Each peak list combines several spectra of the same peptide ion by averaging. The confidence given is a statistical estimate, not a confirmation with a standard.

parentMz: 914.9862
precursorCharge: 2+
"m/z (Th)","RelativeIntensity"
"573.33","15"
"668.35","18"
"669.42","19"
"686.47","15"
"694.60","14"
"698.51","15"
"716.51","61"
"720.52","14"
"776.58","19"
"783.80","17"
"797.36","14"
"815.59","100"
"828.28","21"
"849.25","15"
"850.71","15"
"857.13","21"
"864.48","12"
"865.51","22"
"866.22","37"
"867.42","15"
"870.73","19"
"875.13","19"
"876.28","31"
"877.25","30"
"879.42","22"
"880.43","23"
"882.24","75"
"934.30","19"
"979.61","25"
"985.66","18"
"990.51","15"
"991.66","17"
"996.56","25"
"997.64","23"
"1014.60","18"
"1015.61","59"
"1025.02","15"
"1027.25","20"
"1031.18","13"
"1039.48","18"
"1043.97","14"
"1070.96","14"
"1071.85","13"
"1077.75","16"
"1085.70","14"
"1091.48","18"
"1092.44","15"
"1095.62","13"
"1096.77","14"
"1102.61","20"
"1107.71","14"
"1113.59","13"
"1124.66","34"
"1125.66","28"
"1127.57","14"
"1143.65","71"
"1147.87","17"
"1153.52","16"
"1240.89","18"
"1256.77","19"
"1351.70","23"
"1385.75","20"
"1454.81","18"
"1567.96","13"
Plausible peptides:
1. LNTDEIQTVVNQVIDK 99%
Formula: C78H133N21O29
Matched peaks:
ion	m/z
b5	573.33
b6-H2O	668.35
b6-NH3	669.42
b6	686.47
y6	716.51
b7-NH3	797.36
y7	815.59
b9-H2O	996.56
b9	1014.60
y9	1015.61
b10-H2O	1095.62
b10	1113.59
y10	1143.65
y11	1256.77
y12	1385.75
b13	1454.81
b14	1567.96

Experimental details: The sample comes from Plasmodium falciparum. Fragmentation was done with CID. Fragment tolerance: 0.5 m/z.